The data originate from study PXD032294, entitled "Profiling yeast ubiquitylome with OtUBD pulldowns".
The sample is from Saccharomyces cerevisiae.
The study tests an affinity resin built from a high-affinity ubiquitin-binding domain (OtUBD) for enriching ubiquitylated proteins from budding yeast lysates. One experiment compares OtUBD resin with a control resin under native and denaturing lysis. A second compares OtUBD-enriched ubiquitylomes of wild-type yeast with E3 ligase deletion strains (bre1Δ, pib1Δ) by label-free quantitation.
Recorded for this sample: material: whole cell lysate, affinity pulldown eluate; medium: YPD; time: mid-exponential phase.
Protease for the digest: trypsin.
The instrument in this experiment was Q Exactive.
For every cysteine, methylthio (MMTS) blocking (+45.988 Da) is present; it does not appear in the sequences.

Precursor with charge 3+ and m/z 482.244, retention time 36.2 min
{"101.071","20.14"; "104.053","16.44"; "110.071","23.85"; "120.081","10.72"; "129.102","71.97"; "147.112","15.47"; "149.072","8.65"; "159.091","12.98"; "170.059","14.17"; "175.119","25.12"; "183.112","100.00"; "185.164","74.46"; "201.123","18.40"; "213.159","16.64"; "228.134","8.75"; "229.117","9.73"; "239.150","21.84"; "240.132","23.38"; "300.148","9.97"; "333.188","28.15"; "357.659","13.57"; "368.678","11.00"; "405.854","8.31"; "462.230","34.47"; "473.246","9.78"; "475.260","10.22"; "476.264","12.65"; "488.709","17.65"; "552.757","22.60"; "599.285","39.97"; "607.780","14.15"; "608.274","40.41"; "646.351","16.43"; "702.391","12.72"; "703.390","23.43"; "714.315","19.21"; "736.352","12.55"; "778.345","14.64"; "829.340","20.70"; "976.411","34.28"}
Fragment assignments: 175.119 (y(1) +R) | 333.188 (y(3) +AS) | 462.230 (y(4) +E) | 599.285 (y(5) +H) | 300.148 (y(5)++) | 714.315 (y(6) +D) | 357.659 (y(6)++) | 829.340 (y(7) +D) | 976.411 (y(8) +F) | 488.709 (y(8)++) | 552.757 (y(9)++ +K) | 213.159 (b(2) +LV) | 607.780 (y(10)-H2O++) | 608.274 (y(10)-NH3++) | 185.164 (a(2)) | 228.134 (int VQ) | 101.071 (imm Q) | 110.071 (imm H) | 120.081 (imm F)
Sequences that fit:
* LVQKFDDHEASR (0.99)
PTMs: none | Monoisotopic mass: 1443.7106 Da | Explained intensity: 52% | Protein match: [NU+] prion formation protein 1 (NEW1, Q08972) | Position in protein: 987-998 | Taxon: Saccharomyces cerevisiae | Observed mass: 1443.710 Da